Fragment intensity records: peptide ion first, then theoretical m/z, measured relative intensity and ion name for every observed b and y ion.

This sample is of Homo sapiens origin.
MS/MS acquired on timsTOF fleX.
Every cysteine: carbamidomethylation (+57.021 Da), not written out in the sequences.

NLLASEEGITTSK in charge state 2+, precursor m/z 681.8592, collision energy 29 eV
pic 234.14 / 0.504 y2
pic 335.19 / 0.910 y3
pic 341.22 / 0.648 b3
pic 412.26 / 0.829 b4
pic 436.24 / 0.982 y4
pic 549.32 / 0.522 y5
pic 606.35 / 0.478 y6
pic 628.33 / 1.000 b6
pic 735.39 / 0.504 y7
pic 757.37 / 0.595 b7
pic 814.39 / 0.387 b8
pic 864.43 / 0.099 y8
pic 927.48 / 0.243 b9
pic 951.46 / 0.622 y9
pic 1022.50 / 0.838 y10
pic 1135.58 / 0.162 y11

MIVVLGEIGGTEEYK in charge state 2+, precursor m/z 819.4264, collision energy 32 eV
pic 310.18 / 0.422 y2
pic 344.20 / 0.500 b3
pic 439.22 / 0.458 y3
pic 443.27 / 0.588 b4
pic 556.35 / 0.854 b5
pic 568.26 / 0.391 y4
pic 613.37 / 0.380 b6
pic 669.31 / 0.115 y5
pic 726.33 / 0.526 y6
pic 742.42 / 0.594 b7
pic 783.35 / 1.000 y7
pic 855.50 / 0.604 b8
pic 896.44 / 0.651 y8
pic 912.52 / 0.510 b9
pic 969.54 / 0.240 b10
pic 1025.48 / 0.307 y9
pic 1082.50 / 0.521 y10
pic 1195.58 / 0.609 y11
pic 1199.63 / 0.130 b12
pic 1294.65 / 0.146 y12
pic 1328.68 / 0.292 b13
pic 1393.72 / 0.229 y13
pic 1491.74 / 0.120 b14

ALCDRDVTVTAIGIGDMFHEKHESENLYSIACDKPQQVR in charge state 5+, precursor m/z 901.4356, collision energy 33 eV
pic 601.80 / 0.620 b11^2
pic 627.36 / 0.620 y5
pic 658.34 / 1.000 b12^2
pic 830.38 / 0.522 b7
pic 1030.50 / 0.203 b9
pic 1202.58 / 0.504 b11